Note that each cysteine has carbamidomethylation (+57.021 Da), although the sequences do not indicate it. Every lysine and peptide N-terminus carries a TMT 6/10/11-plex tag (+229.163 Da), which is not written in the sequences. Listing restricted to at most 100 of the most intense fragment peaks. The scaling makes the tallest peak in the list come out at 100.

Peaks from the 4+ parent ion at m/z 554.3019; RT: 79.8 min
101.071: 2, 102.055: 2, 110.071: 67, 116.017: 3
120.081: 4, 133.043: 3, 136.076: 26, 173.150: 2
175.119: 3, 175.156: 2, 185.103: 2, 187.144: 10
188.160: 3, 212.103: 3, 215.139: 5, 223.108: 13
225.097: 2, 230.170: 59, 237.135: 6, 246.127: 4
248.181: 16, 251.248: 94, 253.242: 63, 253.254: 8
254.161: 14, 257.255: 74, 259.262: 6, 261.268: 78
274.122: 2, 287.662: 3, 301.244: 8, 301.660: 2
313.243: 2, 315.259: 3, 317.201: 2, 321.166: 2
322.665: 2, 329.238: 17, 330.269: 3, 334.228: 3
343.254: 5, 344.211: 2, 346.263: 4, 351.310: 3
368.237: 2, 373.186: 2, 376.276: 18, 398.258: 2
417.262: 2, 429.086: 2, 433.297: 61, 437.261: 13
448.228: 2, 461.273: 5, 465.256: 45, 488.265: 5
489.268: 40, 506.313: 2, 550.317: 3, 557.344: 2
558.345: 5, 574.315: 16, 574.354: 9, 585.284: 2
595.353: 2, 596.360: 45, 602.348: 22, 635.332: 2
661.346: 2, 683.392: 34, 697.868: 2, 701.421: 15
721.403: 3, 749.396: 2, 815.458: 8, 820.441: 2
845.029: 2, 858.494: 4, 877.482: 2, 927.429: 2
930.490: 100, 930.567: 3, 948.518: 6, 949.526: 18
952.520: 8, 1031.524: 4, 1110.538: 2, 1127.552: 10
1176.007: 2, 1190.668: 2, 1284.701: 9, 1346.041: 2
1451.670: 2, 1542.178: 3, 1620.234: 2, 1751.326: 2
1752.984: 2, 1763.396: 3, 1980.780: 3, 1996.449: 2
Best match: VCLVNDPRPNHSYGK
Match confidence: 99%
Next best: nothing close
Mods: only the fixed ones
Molecular formula: C91[13C]8H158N26[15N]2O27S
Error: +0.2 ppm
Share of listed intensity explained: 51%
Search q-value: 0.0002
Taxon: Mytilus galloprovincialis
Order taken from the database: P7-N10
Peak annotations: imm H = 110.071 | imm C(cam) = 133.043 | imm Y = 136.076 | int(PN) = 212.103 | int(HS) = 225.097 | intact tag = 230.170 | int(CL-28) = 246.127 | int(PR) = 254.161 | int(CL) = 274.122 | a1 = 301.244 | b1 = 329.238 | y1 = 376.276 | y2 = 433.297 | a2 = 461.273 | int(PRPN) = 465.256 | b2 = 489.268 | a3 = 574.354 | y3 = 596.360 | b3 = 602.348 | y4 = 683.392 | b10^2 = 697.868 | b4 = 701.421 | b5 = 815.458 | b6 = 930.490 | y9 = 1284.701

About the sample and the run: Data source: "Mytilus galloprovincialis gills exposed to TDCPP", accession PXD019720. Derived from Mytilus galloprovincialis. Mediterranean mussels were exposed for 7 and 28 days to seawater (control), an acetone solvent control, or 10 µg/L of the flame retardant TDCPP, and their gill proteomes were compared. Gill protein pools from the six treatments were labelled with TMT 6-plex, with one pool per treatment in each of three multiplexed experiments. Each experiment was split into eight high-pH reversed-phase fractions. Conditions of this sample: run type: fraction series; material: gills; mixed conditions: control, solvent control (acetone) and TDCPP 10 µg/L at 7 and 28 days; extract: high pH reversed-phase peptide fraction; fraction: fraction 6. The proteins had been digested by trypsin. Spectra were acquired on LTQ Orbitrap Elite.